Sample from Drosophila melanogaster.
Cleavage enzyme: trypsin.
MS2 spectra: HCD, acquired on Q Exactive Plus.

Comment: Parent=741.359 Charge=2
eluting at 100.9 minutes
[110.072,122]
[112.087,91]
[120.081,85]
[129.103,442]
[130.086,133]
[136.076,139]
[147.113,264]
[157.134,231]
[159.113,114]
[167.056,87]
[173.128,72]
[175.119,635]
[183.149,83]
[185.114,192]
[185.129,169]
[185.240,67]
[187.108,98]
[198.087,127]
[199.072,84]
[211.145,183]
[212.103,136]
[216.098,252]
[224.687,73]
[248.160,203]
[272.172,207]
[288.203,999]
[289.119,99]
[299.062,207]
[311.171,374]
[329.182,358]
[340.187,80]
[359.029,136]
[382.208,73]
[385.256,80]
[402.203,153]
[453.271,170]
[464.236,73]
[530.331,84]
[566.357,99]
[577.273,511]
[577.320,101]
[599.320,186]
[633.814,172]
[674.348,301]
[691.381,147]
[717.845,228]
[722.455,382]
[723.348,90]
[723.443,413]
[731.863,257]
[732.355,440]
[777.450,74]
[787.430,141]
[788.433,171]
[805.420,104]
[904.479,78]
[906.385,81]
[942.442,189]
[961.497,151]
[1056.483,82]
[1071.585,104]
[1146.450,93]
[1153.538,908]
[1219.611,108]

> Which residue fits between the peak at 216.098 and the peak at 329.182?
The separation is 113.084, consistent with leucine or isoleucine (L/I) at residue mass 113.084.

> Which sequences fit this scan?
QSLPNSDYLTDTK, very strong, 99%

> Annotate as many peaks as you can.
{"y1": 147.11, "y2": 248.16, "y4": 464.24, "y5": 577.32, "y8": 942.44, "y9": 1056.48, "y10": 1153.54, "y10^2": 577.27, "y11^2": 633.81, "b2": 216.10, "b3": 329.18, "y1-H2O": 129.10, "y1-NH3": 130.09, "b2-H2O": 198.09, "b2-NH3": 199.07, "b3-H2O": 311.17, "parent-H2O^2": 732.36, "imm(Y)": 136.08}

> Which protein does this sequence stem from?
Obelus (obe, Q9VF56), residues 1911 to 1923.

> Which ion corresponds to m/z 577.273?
Identity of m/z 577.273: y10^2 - the last 10 residues (PNSDYLTDTK), charge 2+.